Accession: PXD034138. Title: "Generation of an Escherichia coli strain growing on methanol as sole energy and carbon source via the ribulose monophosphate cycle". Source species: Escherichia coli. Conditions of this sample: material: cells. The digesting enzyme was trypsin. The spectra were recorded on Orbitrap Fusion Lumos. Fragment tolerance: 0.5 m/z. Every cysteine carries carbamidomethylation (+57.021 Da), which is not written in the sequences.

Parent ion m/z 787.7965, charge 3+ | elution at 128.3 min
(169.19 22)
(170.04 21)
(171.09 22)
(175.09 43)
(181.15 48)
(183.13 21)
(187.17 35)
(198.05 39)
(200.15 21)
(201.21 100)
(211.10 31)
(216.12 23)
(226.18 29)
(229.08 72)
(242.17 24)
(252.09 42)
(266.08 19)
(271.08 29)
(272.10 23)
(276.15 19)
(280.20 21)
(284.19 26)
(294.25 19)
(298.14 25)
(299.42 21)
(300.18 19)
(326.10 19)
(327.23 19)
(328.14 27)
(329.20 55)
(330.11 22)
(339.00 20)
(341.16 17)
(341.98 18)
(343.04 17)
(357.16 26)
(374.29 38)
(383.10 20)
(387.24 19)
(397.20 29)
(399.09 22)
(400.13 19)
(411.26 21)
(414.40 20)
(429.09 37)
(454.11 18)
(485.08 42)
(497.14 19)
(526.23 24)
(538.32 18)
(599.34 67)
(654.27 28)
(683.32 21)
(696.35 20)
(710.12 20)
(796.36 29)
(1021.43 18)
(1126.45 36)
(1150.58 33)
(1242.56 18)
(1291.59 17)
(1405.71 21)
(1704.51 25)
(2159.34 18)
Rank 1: LKDGVGLLPTVLDVVENPKNLK
Chance of being right: 0.90
Mods: none; Theoretical neutral mass: 2360.3679 Da; Bond coverage: 7 of 21; Protein match: D-methionine-binding lipoprotein MetQ (metQ, Q8X8V9); Location: 157-178; Species: Escherichia coli; Stretches of unproven order: L1-K2, D3-G4, V5-L7, P9-N17, N20-K22
Peak identities: 242.17 = b2 | 252.09 = y4++ | 329.20 = a3 | 374.29 = y3 | 397.20 = b4-NH3 | 399.09 = b8++ | 414.40 = b4 | 538.32 = b11-H2O++ | 599.34 = y5 | 683.32 = b7 | 696.35 = y6-NH3 | 796.36 = b8